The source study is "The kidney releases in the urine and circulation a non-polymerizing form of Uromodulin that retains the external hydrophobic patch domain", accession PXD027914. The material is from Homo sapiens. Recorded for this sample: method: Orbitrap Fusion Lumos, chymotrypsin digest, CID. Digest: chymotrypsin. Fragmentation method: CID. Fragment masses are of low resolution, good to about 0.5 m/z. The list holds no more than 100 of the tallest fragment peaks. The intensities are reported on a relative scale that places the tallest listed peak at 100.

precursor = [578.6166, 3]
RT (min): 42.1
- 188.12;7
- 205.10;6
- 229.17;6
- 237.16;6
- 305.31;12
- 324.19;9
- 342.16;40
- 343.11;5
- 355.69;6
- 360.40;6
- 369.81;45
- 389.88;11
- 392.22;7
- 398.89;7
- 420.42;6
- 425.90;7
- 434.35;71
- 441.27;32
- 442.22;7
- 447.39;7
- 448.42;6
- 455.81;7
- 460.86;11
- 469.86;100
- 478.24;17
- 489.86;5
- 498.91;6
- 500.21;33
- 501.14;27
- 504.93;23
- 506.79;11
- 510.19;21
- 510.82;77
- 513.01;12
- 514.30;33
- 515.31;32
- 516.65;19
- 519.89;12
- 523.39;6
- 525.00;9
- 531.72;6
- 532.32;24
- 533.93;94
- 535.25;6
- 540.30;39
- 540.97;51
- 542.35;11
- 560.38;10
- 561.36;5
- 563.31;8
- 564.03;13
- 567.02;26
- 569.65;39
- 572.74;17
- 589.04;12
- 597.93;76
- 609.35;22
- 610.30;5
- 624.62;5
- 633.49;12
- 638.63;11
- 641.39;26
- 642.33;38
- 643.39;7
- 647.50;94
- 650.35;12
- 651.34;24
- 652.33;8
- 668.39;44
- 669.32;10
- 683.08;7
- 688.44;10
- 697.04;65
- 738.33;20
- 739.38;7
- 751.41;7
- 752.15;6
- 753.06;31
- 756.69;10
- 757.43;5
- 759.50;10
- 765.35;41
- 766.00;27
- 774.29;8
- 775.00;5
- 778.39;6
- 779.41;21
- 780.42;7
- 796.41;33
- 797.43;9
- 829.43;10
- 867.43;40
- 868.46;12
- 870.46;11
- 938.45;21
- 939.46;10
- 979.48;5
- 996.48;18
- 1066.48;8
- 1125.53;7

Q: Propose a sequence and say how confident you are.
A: {"TDRHVEEAQQVVHW": "99%"}

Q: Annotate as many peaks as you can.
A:
205.10 y1+ +W
342.16 y2+ +H
441.27 y3+ +V
540.30 y4+ +V
668.39 y5+ +Q
796.41 y6+ +Q
996.48 y8+ +EA
498.91 y8++
1125.53 y9+ +E
563.31 y9++
759.50 y12++ +RHV
506.79 y12+++
510.19 b4+
609.35 b5+ +V
305.31 b5++
738.33 b6+ +E
369.81 b6++
938.45 b8+ +EA
469.86 b8++
1066.48 b9+ +Q
533.93 b9++
597.93 b10++ +Q
647.50 b11++ +V
697.04 b12++ +V
765.35 b13++ +H
510.82 b13+++
324.19 y2-H2O+
650.35 y5-H2O+
651.34 y5-NH3+
778.39 y6-H2O+
779.41 y6-NH3+
979.48 y8-NH3+
460.86 b8-H2O++
525.00 b9-H2O++
434.35 y7++ or b7++
867.43 y7+ or b7+
572.74 p-H2O+++
442.22 y3+ 13C
610.30 b5+ 13C
652.33 y5-NH3+ 13C
669.32 y5+ 13C
739.38 b6+ 13C
780.42 y6-NH3+ 13C
797.43 y6+ 13C
939.46 b8+ 13C

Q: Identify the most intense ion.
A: That peak, m/z 469.86, is b8++: the first 8 residues (TDRHVEEA), charge 2+.